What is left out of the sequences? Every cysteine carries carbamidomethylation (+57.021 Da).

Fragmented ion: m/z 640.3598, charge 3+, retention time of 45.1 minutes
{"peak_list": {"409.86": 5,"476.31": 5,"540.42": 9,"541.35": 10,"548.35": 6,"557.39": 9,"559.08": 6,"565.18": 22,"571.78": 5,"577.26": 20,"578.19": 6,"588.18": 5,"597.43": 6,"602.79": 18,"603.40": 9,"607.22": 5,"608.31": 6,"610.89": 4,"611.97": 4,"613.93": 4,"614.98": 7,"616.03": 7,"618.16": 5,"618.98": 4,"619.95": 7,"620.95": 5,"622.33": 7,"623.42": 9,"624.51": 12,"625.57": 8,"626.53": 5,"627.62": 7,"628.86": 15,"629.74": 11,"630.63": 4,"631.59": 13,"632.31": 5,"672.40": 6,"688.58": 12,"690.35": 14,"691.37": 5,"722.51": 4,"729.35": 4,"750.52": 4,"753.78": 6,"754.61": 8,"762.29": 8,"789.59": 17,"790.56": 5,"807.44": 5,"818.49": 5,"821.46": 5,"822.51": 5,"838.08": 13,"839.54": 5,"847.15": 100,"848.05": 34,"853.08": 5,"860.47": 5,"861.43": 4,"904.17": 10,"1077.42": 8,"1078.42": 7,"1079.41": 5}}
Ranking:
1. IIDAMKSQVDKLTLTSR [99%]
Modifications: none
Error: +0.9 ppm
Intensity explained: 42%
Protein: Ornithine aminotransferase, mitochondrial (Oat, P29758)
Annotation: y4 (476.31), y15+++ (565.18), y5 (577.26), y5 iso1 (578.19), y16+++ (602.79), y11++ (624.51), y12++ (688.58), y6 (690.35), y6 iso1 (691.37), b13++ (722.51), y14++ (789.59), y7 (818.49), y15-H2O++ (838.08), y15++ (847.15)

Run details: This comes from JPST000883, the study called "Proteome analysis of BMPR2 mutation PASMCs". Sample origin: Mus musculus. Conditions of this sample: material: pulmonary artery smooth muscle cells; treatment: hypoxia. Enzyme: trypsin. Measurements were performed with Orbitrap Fusion ETD as the instrument. The fragment scans are low resolution (about ±0.5 m/z).